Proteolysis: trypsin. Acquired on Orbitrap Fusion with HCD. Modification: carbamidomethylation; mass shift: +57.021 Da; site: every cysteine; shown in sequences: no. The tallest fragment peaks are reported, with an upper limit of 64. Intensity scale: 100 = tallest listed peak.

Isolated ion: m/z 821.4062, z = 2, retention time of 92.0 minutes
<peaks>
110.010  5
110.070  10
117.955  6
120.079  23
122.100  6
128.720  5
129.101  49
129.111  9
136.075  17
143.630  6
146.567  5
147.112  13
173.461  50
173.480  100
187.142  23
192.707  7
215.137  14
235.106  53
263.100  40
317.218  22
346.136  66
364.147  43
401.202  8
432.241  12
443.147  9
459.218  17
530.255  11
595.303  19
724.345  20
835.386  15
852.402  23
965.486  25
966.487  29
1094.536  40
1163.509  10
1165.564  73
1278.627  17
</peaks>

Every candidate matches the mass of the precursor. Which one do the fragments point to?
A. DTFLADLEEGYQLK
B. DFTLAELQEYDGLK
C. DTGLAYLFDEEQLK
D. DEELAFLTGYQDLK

B fits best. Matches (b and y ions) = 4 for A, 11 for B, 1 for C and 1 for D.

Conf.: 99%
Interpreted peaks: imm(F) 120.079, y1-18 129.101, imm(Y) 136.075, y1 147.112, int(TL-28) 187.142, int(TL) 215.137, a2 235.106, b2 263.100, y3 317.218, b3-18 346.136, b3 364.147, y4 432.241, b4-18 459.218, b5-18 530.255, y5 595.303, y6 724.345, y7 852.402, y8 965.486, y8 M+1 966.487, y9 1094.536, y10 1165.564